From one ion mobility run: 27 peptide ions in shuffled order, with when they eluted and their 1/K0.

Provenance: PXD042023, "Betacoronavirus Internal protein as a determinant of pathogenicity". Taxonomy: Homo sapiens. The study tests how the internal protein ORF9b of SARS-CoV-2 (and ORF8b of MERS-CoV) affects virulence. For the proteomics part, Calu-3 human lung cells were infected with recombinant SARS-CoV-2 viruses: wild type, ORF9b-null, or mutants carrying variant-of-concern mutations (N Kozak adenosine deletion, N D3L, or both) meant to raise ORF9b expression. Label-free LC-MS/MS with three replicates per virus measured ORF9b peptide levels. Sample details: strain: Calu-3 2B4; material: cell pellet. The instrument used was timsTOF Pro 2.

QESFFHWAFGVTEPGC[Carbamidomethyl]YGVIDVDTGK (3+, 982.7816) RT 50.8 min; 1/K0 = 1.054
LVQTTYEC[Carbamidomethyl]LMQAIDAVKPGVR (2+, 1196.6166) RT 48.6 min; 1/K0 = 1.398
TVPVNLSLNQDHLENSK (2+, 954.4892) RT 31.7 min; 1/K0 = 1.187
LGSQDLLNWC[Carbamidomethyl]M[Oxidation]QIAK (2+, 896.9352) RT 44.1 min; 1/K0 = 1.107
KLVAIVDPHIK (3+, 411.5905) RT 24.8 min; 1/K0 = 0.757
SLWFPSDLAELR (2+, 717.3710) RT 50.2 min; 1/K0 = 1.029
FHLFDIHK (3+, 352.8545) RT 28.7 min; 1/K0 = 0.695
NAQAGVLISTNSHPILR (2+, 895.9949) RT 30.9 min; 1/K0 = 1.190
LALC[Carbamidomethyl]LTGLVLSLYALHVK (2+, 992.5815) RT 55.7 min; 1/K0 = 1.320
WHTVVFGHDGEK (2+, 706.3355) RT 19.9 min; 1/K0 = 0.985
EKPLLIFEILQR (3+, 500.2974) RT 49.5 min; 1/K0 = 0.811
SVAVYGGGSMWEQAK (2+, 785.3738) RT 33.5 min; 1/K0 = 1.020
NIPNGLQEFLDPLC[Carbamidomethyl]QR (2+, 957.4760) RT 50.4 min; 1/K0 = 1.138
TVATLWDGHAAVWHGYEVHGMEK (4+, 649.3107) RT 37.3 min; 1/K0 = 0.898
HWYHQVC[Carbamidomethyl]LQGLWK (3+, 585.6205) RT 36.3 min; 1/K0 = 0.863
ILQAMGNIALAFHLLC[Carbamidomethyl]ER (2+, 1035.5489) RT 52.3 min; 1/K0 = 1.300
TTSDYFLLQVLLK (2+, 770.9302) RT 54.1 min; 1/K0 = 1.085
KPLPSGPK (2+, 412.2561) RT 7.8 min; 1/K0 = 0.758
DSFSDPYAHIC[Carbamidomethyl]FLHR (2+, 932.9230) RT 38.9 min; 1/K0 = 1.124
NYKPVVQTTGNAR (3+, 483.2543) RT 13.0 min; 1/K0 = 0.783
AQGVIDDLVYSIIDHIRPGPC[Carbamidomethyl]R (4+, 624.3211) RT 53.8 min; 1/K0 = 0.830
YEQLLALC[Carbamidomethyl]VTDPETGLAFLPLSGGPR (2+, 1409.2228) RT 55.5 min; 1/K0 = 1.401
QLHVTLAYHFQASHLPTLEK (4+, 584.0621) RT 37.2 min; 1/K0 = 0.904
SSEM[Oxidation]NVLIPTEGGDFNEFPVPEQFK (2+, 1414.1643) RT 49.5 min; 1/K0 = 1.377
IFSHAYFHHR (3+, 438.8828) RT 12.2 min; 1/K0 = 0.747
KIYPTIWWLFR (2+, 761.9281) RT 50.2 min; 1/K0 = 1.044
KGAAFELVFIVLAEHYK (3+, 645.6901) RT 50.7 min; 1/K0 = 0.930